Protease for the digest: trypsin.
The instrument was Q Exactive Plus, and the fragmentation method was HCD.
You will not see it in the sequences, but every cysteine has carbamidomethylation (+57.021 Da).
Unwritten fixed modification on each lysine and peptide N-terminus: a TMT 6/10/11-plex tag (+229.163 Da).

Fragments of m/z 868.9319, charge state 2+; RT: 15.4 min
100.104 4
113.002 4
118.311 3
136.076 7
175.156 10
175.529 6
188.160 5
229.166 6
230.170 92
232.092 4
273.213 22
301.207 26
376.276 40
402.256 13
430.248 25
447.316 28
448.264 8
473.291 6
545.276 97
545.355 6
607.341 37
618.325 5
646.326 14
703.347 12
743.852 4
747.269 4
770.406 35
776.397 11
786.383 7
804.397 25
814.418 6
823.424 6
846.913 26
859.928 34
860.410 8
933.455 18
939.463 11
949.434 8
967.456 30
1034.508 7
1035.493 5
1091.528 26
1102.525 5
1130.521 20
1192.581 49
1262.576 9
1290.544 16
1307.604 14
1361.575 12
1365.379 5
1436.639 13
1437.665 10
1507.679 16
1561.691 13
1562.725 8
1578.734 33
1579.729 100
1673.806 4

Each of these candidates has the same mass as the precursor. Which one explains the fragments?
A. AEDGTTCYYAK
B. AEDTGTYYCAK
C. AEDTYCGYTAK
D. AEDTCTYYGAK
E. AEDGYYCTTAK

B fits best.

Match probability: 99%
Peak assignments: 376.276 [y1], 447.316 [y2], 607.341 [y3], 770.406 [y4], 933.455 [y5], 1034.508 [y6], 1091.528 [y7], 1192.581 [y8], 1307.604 [y9], 1436.639 [y10], 301.207 [b1], 430.248 [b2], 545.276 [b3], 646.326 [b4], 703.347 [b5], 804.397 [b6], 967.456 [b7], 1130.521 [b8], 1290.544 [b9], 1361.575 [b10], 786.383 [b6-H2O], 949.434 [b7-H2O], 273.213 [a1], 402.256 [a2], 618.325 [a4], 776.397 [a6], 939.463 [a7], 1102.525 [a8], 859.928 [precursor-H2O²⁺], 860.410 [precursor-NH3²⁺], 136.076 [Y immonium], 230.170 [tag ion]